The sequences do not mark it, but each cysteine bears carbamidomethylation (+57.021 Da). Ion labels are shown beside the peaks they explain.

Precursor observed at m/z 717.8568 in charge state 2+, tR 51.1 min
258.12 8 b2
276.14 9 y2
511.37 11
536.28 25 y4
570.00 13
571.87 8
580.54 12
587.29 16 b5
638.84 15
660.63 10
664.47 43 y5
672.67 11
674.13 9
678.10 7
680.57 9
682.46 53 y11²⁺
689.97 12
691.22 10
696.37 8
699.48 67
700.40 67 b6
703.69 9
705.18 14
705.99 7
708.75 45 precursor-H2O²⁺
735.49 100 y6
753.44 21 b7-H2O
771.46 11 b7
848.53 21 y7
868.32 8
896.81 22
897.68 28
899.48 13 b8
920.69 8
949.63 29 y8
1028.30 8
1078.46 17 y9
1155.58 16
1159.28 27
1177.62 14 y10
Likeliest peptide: AWVETIAQEMTR
Confidence in the match: very strong, 99%
Modifications: none | Elemental formula: C62H99N17O20S | Theoretical neutral mass: 1433.6973 Da | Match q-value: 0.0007 | Termini: one end was not made by the enzyme

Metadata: Organism(s): Verticillium longisporum. Supernatant proteins precipitated with TCA/acetone, separated by 12% SDS-PAGE, lanes cut into ten slices, in-gel trypsin digestion; C18 PepMap nano-LC with LTQ Velos Pro MS/MS; Proteome Discoverer Sequest/Mascot search, spectral counting. The sample: strain: Vl43; material: culture supernatant (exoproteome); medium: simulated xylem medium; time: 4 days in test medium after 4 days pre-culture. Digestion of the proteins employed trypsin. The peptide ions were fragmented by CID; the mass spectrometer was LTQ Orbitrap Velos. Fragment tolerance: 0.5 m/z.